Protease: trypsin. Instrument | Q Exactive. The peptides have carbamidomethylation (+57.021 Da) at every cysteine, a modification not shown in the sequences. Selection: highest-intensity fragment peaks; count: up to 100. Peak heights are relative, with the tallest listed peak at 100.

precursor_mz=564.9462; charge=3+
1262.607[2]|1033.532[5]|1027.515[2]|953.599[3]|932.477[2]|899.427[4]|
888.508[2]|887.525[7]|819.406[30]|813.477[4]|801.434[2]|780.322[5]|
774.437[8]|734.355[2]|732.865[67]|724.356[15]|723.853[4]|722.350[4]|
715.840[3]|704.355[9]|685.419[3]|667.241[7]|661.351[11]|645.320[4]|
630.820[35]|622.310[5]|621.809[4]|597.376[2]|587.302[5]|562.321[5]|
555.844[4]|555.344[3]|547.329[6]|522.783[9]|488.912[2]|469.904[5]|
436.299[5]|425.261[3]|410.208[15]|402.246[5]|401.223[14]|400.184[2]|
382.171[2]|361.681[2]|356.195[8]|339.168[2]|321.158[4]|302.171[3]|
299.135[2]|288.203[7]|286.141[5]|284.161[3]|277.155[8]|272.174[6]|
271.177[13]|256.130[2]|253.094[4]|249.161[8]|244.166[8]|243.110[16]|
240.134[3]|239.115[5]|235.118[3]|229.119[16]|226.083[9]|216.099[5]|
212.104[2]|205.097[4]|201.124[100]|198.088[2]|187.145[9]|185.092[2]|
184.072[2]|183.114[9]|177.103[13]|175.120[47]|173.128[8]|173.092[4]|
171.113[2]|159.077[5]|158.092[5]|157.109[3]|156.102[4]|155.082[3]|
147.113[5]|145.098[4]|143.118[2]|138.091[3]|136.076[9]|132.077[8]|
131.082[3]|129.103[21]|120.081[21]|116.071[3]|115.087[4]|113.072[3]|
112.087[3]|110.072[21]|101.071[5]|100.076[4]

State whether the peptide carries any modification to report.
Nope.

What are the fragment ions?
201.124 = a(2), 732.865 = y(12)^2, 175.120 = y(1), 630.820 = y(10)^2, 120.081 = imm. F, 229.119 = b(2), 724.356 = y(12)-NH3^2, 401.223 = y(6)^2, 177.103 = int GF-CO, 271.177 = y(2)-NH3, 522.783 = y(8)^2, 704.355 = y(11)^2, 288.203 = y(2), 587.302 = y(9)^2, 286.141 = b(3), 158.092 = y(1)-NH3, 469.904 = y(11)^3, 622.310 = y(10)-NH3^2, 402.246 = y(3), 205.097 = int GF, 899.427 = y(7)-NH3, 723.853 = y(12)-H2O^2, 621.809 = y(10)-H2O^2, 112.087 = imm. R-NH3, 157.109 = y(1)-H2O, 488.912 = y(12)^3, 143.118 = int LG-CO, 171.113 = int LG, 801.434 = y(6)

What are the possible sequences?
#1 DLGFSEKDRNENIR | 99%